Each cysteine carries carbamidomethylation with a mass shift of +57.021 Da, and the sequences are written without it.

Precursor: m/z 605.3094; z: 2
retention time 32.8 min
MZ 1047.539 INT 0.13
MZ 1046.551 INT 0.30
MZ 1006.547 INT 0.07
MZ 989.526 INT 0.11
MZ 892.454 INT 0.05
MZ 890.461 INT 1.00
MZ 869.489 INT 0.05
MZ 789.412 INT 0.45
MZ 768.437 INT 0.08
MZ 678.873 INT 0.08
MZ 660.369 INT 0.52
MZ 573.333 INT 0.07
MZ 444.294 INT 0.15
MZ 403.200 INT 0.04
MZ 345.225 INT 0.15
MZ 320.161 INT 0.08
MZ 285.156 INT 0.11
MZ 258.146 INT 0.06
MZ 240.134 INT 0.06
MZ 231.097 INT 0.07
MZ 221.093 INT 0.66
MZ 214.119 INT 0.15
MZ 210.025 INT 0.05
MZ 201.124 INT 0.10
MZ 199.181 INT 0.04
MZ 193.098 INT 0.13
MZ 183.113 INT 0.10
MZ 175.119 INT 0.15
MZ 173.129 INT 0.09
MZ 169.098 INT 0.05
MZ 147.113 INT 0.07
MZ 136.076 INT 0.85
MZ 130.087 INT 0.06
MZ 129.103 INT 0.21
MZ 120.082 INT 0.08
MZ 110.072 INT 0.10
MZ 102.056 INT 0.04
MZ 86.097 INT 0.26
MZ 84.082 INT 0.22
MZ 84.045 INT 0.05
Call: YGVTESEVGLR, 99%
Formula: C52H84N14O19
Precursor error: +0.4 ppm
Explained intensity: 77%
Cleavages seen: 9 of 10
Protein: NADP-dependent oxidoreductase domain-containing protein (FUG_LOCUS356229, A0A4E9E2L3)
Protein positions: 230-240
Measured neutral mass: 1208.604 Da
Stretches of unproven order: G9-L10
Fragment annotation: 890.46 -> y8, 136.08 -> imm Y, 221.09 -> b2, 660.37 -> y6, 789.41 -> y7, 1046.55 -> y10, 86.10 -> imm L/I, 444.29 -> y4, 345.23 -> y3, 175.12 -> y1, 193.10 -> a2, 989.53 -> y9, 201.12 -> int(VT), 183.11 -> int(VT-H2O), 173.13 -> int(VT-CO), 320.16 -> b3, 231.10 -> int(TE), 573.33 -> y5, 258.15 -> int(GVT), 240.13 -> int(GVT-H2O), 84.05 -> imm E-H2O, 102.06 -> imm E, 403.20 -> b4-H2O

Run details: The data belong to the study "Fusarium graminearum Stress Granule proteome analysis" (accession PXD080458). Taxon: Fusarium graminearum. Sample details: extract: stress granule-enriched fraction. The proteins were cleaved with trypsin. Source instrument: Q Exactive.